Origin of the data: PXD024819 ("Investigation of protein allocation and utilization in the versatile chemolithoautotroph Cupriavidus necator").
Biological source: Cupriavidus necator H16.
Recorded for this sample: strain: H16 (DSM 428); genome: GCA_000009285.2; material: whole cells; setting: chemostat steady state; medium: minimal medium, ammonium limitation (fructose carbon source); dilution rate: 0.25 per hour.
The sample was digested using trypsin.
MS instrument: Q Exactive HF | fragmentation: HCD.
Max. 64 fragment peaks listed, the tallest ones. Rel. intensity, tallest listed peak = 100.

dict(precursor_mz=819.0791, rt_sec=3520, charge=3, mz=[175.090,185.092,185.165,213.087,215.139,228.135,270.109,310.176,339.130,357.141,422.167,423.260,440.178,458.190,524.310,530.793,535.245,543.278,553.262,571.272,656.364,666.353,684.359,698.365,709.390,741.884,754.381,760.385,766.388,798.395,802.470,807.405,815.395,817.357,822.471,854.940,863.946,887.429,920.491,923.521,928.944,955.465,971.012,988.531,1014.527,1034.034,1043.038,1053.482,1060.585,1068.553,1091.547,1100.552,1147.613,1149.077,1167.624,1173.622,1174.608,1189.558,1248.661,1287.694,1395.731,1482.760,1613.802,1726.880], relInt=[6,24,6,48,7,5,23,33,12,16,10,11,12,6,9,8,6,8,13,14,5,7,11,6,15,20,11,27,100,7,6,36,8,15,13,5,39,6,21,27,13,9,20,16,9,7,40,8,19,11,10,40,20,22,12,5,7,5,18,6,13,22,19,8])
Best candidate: SAPDGSTLLMSFTSHTINATLYK
How sure: 99%
Molecular formula: C108H171N27O36S
Calculated monoisotopic mass: 2454.2101 Da
Precursor error: +2.2 ppm
Protein: Probable extra-cytoplasmic solute receptor (H16_B0053, Q0K565)
Location: 107-129
Protein's organism: Cupriavidus necator
Observed mass: 2454.215 Da
Annotation:
PD-CO internal: 185.092
PD internal: 213.087
TL internal: 215.139
a3: 228.135
PDG internal: 270.109
y2: 310.176
PDGS internal: 357.141
y3: 423.260
PDGST internal: 458.190
y4: 524.310
y9²⁺: 530.793
PDGSTL internal: 571.272
y12²⁺: 698.365
y6: 709.390
y13²⁺: 741.884
y21³⁺: 766.388
y14-H2O²⁺: 798.395
y14²⁺: 807.405
y7: 822.471
y15-H2O²⁺: 854.940
y15²⁺: 863.946
y16²⁺: 920.491
y8: 923.521
b10-H2O: 955.465
y17²⁺: 971.012
y18²⁺: 1014.527
y19-H2O²⁺: 1034.034
y19²⁺: 1043.038
y9: 1060.585
y20-H2O²⁺: 1091.547
y20²⁺: 1100.552
y10: 1147.613
y21²⁺: 1149.077
b12-H2O: 1189.558
y11: 1248.661
y12: 1395.731
y13: 1482.760
y14: 1613.802
y15: 1726.880